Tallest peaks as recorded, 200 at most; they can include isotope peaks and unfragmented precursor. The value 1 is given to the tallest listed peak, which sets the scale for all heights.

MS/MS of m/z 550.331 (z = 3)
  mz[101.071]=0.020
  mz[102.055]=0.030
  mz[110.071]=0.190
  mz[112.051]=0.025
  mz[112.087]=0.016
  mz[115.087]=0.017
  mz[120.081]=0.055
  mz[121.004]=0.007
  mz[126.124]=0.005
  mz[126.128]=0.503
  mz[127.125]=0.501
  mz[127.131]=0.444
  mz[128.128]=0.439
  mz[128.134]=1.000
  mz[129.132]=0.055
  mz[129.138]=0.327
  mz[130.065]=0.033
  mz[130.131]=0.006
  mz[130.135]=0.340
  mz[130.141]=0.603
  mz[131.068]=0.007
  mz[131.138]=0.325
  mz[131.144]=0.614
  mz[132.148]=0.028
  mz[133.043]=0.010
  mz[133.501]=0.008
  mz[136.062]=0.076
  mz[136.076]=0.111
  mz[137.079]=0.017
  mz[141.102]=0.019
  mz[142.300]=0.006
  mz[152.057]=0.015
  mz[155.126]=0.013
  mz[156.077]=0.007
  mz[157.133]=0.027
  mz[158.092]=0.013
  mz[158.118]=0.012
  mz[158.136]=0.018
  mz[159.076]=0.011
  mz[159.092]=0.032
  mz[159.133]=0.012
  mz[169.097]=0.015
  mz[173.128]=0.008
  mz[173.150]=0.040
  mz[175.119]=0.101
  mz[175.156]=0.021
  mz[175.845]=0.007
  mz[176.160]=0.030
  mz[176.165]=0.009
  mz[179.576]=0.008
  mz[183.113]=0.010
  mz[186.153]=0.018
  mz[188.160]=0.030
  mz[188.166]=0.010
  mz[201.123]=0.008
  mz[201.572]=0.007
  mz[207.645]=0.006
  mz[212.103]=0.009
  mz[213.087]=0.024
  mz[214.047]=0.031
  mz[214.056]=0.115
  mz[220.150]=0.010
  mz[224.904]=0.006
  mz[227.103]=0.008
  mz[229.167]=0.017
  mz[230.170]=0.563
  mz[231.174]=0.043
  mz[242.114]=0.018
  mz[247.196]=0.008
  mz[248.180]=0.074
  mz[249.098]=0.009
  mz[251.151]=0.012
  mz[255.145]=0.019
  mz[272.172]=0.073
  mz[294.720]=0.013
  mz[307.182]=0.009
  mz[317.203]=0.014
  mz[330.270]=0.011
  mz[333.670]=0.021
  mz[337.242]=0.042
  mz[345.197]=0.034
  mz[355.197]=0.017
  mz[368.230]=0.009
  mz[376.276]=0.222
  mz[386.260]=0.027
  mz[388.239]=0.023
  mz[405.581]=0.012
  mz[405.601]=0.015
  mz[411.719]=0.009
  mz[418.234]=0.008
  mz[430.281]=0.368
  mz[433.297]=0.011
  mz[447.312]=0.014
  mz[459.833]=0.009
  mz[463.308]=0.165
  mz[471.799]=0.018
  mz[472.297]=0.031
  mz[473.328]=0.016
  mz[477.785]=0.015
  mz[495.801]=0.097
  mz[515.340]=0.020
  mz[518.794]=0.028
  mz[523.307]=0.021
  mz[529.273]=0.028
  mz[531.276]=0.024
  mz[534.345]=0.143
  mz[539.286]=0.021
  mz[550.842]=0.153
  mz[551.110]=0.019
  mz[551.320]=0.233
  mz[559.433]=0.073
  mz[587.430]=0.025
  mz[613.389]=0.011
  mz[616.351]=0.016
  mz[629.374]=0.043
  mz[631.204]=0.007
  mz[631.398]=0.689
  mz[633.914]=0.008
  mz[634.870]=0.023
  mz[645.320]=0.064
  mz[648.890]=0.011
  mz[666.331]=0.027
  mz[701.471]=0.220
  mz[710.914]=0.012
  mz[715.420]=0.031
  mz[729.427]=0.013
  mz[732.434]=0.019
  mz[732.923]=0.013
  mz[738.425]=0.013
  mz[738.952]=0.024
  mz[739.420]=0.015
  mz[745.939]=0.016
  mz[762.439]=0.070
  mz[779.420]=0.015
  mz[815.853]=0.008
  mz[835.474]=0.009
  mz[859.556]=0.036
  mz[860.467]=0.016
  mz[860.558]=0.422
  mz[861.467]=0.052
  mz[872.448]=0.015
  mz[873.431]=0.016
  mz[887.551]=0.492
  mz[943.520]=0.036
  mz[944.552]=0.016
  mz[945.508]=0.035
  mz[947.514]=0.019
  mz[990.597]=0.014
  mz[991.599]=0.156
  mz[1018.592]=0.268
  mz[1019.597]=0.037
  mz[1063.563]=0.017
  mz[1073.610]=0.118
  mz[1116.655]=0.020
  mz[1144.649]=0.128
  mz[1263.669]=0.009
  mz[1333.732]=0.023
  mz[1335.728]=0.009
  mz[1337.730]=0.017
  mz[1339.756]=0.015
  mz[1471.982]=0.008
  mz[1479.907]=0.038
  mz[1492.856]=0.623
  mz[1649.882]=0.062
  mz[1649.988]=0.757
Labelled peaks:
ion	m/z
reporter	128.134
y_4	631.398
reporter	131.144
reporter	130.141
tag ion	230.170
reporter	126.128
reporter	127.125
b_3	887.551
reporter	127.131
reporter	128.128
reporter	130.135
reporter	129.138
reporter	131.138
b_4	1018.592
y_1	376.276
b_2	701.471
y_2	463.308
y_3	534.345
a_1	559.433
y_5	762.439
reporter	129.132
tag ion 13C	231.174
b_4 13C	1019.597
a_3	859.556
Imm-W	159.092
reporter 13C	132.148
b_1	587.430
a_4	990.597
y_4-H2O	613.389
reporter	130.131
reporter	126.124
First choice: [TMT6plex]-K[TMT6plex]NWMPASK[TMT6plex] 99%
Matched intensity: 58%
Protein's organism: Homo sapiens
Stretches of unproven order: none

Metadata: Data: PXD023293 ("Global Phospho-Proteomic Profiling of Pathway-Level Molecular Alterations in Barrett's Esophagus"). The sample under study is from Homo sapiens. Enzyme: trypsin. MS used: Q Exactive HF-X. Fragment m/z values are singly charged equivalents where a charge could be assigned, and as recorded otherwise.